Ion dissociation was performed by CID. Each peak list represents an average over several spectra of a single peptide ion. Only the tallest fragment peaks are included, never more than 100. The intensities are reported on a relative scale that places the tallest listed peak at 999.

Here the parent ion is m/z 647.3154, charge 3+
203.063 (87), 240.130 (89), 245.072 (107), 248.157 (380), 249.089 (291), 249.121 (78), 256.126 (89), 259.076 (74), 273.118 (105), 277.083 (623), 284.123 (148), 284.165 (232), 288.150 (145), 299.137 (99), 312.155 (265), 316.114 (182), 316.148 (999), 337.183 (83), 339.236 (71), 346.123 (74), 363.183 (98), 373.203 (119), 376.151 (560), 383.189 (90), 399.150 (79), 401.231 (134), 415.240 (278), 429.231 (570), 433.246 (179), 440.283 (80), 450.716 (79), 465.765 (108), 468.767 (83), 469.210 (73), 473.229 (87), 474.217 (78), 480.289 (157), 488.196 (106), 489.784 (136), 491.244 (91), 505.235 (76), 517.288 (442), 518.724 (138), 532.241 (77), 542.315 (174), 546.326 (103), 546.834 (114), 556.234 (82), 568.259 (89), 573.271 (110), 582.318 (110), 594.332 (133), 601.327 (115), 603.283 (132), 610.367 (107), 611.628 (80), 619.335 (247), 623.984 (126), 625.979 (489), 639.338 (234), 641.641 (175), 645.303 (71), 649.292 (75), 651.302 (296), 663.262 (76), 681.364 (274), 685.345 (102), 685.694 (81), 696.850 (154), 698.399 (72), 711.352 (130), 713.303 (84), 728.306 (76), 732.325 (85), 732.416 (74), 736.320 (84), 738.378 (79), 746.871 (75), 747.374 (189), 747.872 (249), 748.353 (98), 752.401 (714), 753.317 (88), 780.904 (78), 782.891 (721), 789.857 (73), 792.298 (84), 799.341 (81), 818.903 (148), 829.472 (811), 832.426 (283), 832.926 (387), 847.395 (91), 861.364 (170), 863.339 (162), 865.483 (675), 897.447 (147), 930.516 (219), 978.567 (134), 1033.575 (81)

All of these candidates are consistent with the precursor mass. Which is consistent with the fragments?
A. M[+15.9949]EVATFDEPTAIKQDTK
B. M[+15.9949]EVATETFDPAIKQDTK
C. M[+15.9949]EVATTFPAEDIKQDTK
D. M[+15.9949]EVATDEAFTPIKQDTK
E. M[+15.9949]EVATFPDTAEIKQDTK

M[+15.9949]EVATDEAFTPIKQDTK, listed as D.

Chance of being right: 99%
Annotation: 248.157: y2, 249.089: a2, 259.076: b2-H2O, 277.083: b2, 312.155: b3-CH4SO, 316.114: DEA internal, 339.236: PIK internal, 346.123: TDE internal, 363.183: y3, 376.151: b3, 383.189: b4-CH4SO, 415.240: y7 2+, 440.283: TPIK internal, 465.765: y8 2+, 473.229: y4-H2O, 474.217: y4-NH3, 491.244: y4, 582.318: PIKQD internal, 601.327: y5-H2O, 619.335: y5, 625.979: parent-CH4SO 3+, 639.338: y11 2+, 641.641: parent-NH3 3+, 663.262: b6, 696.850: y12 2+, 728.306: b7-CH4SO, 732.416: y6, 747.374: y13 2+, 747.872: y13 2+ iso1, 782.891: y14 2+, 792.298: b7, 799.341: b8-CH4SO, 829.472: y7, 832.426: y15 2+, 832.926: y15 2+ iso1, 863.339: b8, 930.516: y8